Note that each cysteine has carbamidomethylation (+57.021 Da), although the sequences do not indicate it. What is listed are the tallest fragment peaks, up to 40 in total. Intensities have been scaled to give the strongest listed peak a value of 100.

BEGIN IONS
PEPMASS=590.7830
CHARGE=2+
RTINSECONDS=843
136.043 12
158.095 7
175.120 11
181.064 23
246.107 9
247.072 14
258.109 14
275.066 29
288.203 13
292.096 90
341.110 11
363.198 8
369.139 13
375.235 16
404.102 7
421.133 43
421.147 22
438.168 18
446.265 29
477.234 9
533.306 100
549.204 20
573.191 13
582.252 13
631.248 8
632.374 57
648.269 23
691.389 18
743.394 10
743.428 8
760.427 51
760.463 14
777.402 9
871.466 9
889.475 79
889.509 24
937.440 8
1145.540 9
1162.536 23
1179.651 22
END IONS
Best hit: M[+31.9898]QEQVSASLR
Conf.: 0.85
Other possibilities: none
Mods: dioxidation on M1 | Formula: C46H81N15O19S | Monoisotopic mass: 1179.5554 Da | Error: -3.3 ppm | Matched intensity: 69% | Cleavages seen: 8 of 9 | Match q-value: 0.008 | Residues whose order the peaks leave open: M1-Q2
Explained peaks: 136.043 = a1, 158.095 = y1-NH3, 175.120 = y1, 246.107 = int SAS, 258.109 = int QE, 275.066 = b2-NH3, 288.203 = y2, 292.096 = b2, 375.235 = y3, 421.133 = b3, 446.265 = y4, 533.306 = y5, 549.204 = b4, 631.248 = b5-NH3, 632.374 = y6, 648.269 = b5, 743.394 = y7-NH3, 760.427 = y7, 871.466 = y8-H2O, 889.475 = y8

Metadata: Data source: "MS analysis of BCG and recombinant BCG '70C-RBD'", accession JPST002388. The sample: organism: Mycobacterium bovis BCG; medium: Sauton medium; extract: SDS-PAGE gel band, in-gel trypsin digest. Cleavage enzyme: trypsin. Acquired on TripleTOF 5600.